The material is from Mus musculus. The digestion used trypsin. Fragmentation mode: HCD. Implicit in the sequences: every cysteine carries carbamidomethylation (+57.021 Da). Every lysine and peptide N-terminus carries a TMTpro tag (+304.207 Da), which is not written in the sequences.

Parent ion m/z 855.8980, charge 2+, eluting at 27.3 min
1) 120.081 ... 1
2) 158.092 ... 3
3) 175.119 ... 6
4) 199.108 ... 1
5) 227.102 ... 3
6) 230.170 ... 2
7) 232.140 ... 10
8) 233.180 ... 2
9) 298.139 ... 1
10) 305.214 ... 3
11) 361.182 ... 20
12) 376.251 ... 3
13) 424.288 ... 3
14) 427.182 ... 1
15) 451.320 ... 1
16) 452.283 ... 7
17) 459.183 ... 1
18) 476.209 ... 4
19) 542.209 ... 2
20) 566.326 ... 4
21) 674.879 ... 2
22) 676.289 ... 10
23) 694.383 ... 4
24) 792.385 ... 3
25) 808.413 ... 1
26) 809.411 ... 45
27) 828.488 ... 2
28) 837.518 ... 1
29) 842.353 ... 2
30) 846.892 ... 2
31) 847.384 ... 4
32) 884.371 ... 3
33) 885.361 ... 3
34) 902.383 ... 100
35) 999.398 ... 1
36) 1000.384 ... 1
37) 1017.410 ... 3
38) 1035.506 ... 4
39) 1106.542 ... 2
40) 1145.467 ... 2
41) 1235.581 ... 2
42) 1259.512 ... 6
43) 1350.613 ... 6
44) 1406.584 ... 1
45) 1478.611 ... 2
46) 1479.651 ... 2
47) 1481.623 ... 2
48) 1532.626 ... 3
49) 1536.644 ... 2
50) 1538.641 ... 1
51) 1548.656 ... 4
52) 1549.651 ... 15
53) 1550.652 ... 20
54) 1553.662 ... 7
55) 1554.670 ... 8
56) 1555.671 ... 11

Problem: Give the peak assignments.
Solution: 175.119 y1, 232.140 y2, 361.182 y3, 476.209 y4, 676.289 y6, 902.383 y8, 1017.410 y9, 1145.467 y10, 1259.512 y11, 452.283 b1, 566.326 b2, 694.383 b3, 809.411 b4, 1035.506 b6, 1106.542 b7, 1235.581 b8, 1350.613 b9, 1479.651 b10, 158.092 y1-17, 459.183 y4-17, 884.371 y8-18, 885.361 y8-17, 999.398 y9-18, 1000.384 y9-17, 792.385 b4-17, 424.288 a1, 846.892 prec-18^2+, 847.384 prec-17^2+, 199.108 PE-28 internal, 227.102 PE internal, 298.139 PEA internal, 427.182 PEAE internal, 542.209 PEAED internal, 120.081 immonium F, 305.214 cleaved tag

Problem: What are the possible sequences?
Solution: FNQDPEAEDEGR (prob. 0.99)

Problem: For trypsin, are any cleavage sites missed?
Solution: Missed cleavages: none.